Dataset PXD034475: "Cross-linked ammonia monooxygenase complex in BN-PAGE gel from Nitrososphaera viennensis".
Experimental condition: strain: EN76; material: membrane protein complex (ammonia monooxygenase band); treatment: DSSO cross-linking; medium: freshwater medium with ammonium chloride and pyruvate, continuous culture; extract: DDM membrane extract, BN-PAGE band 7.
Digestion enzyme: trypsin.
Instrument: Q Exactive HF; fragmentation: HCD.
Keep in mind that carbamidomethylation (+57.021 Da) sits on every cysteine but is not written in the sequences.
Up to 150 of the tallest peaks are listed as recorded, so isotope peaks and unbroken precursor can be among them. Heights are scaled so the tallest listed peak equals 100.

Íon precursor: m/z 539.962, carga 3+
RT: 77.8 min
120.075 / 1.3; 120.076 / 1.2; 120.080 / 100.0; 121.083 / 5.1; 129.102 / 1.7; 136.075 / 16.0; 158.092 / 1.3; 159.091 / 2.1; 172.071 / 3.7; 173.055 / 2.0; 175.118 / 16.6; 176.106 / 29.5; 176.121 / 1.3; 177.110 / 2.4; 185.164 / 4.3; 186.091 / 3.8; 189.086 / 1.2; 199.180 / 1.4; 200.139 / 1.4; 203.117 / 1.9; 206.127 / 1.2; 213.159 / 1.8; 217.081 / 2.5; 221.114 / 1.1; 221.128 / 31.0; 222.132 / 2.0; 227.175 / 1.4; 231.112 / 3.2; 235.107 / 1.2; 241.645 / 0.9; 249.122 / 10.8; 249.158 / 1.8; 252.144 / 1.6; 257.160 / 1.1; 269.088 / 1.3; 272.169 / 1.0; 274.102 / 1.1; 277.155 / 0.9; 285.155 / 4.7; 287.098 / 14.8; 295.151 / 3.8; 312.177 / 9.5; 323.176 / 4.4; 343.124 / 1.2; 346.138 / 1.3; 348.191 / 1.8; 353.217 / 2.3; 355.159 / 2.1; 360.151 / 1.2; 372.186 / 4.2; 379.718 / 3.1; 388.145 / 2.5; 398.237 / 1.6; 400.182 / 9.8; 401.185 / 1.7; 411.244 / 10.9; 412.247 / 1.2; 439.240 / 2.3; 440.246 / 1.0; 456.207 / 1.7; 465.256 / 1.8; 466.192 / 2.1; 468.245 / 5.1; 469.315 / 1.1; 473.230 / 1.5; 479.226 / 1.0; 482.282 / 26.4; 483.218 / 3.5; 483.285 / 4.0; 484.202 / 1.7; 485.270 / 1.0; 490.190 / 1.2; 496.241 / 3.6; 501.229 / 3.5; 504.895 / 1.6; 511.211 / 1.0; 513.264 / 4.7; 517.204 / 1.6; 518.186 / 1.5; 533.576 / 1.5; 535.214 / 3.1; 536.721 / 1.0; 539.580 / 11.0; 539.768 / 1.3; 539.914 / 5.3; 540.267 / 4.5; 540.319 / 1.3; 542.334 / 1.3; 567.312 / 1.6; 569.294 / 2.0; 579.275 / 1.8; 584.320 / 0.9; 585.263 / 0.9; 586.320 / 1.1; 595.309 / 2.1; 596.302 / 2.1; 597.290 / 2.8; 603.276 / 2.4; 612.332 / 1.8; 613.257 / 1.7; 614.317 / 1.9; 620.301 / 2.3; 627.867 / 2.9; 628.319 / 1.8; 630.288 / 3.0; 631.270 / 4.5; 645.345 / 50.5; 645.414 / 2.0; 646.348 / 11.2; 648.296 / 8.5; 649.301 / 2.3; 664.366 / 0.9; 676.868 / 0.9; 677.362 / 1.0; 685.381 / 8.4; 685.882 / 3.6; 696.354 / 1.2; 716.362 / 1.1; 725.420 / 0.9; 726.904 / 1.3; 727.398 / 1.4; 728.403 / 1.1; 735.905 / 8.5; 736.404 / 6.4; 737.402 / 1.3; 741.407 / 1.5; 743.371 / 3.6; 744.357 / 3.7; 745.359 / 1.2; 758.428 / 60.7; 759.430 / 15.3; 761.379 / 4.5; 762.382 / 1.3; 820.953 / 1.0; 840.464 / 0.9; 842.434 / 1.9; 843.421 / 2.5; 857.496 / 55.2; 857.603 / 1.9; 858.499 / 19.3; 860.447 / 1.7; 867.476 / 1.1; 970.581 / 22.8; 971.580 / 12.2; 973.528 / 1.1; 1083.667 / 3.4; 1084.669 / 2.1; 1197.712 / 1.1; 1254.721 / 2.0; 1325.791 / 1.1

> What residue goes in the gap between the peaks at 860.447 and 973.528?
The difference is 113.081, which corresponds to leucine or isoleucine (L/I), residue mass 113.084.

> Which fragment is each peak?
y(1) +R 175.118, y(2) +H 312.177, y(3) +V 411.244, y(3)++ 206.127, y(4) +A 482.282, y(4)++ 241.645, y(5) +Y 645.345, y(5)++ 323.176, y(6) +L 758.428, y(6)++ 379.718, y(7) +V 857.496, y(8) +L 970.581, y(9) +L 1083.667, y(9)++ 542.334, y(10) +N 1197.712, y(11) +G 1254.721, y(11)++ 627.867, y(12)++ +D 685.381, y(13)++ +T 735.905, b(2) +FT 249.122, b(5) +DGN 535.214, b(6) +L 648.296, b(7) +L 761.379, b(8) +V 860.447, b(9) +L 973.528, y(1)-NH3 158.092, y(2)-NH3 295.151, y(4)-NH3 465.256, y(5)-NH3 628.319, y(6)-NH3 741.407, y(7)-NH3 840.464, y(12)-NH3++ 676.868, y(13)-H2O++ 726.904, y(13)-NH3++ 727.398, b(2)-H2O 231.112, b(3)-H2O 346.138, b(5)-H2O 517.204, b(5)-NH3 518.186, b(6)-H2O 630.288, b(6)-NH3 631.270, b(7)-H2O 743.371, b(7)-NH3 744.357, b(8)-H2O 842.434, b(8)-NH3 843.421, a(2) 221.128, a(6) 620.301, internal-GN 172.071, internal-DG 173.055, internal-LV-CO 185.164, internal-TD-CO 189.086, internal-LL-CO 199.180, internal-LV 213.159, internal-TD 217.081, internal-LL 227.175, internal-YA 235.107, internal-LY-CO 249.158, internal-TDG 274.102, internal-LY 277.155, internal-GNL 285.155, internal-DGN 287.098, internal-LYA 348.191, internal-TDGN 388.145, internal-GNLL 398.237, internal-DGNL 400.182, imm F 120.080, imm Y 136.075, imm F iso1 121.083, y(1) iso1 176.121, a(2) iso1 222.132, internal-DGNL iso1 401.185, y(3) iso1 412.247, y(4) iso1 483.285, y(5) iso1 646.348, b(6) iso1 649.301, y(12)++ iso1 685.882, y(13)++ iso1 736.404, b(7)-NH3 iso1 745.359, y(6) iso1 759.430, b(7) iso1 762.382, y(7) iso1 858.499, y(8) iso1 971.580, y(9) iso1 1084.669

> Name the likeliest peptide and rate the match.
FTDGNLLVLYAVHR
Reliability: secure
Not ruled out: none close

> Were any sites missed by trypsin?
The peptide contains none.

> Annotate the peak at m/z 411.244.
m/z 411.244 is y(3): the last 3 residues (VHR), charge 1+.

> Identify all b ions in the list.
b2, b5, b6, b7, b8 and b9.

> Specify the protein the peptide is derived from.
DUF218 domain-containing protein (NVIE_013080, A0A060HJ41), residues 6 to 19.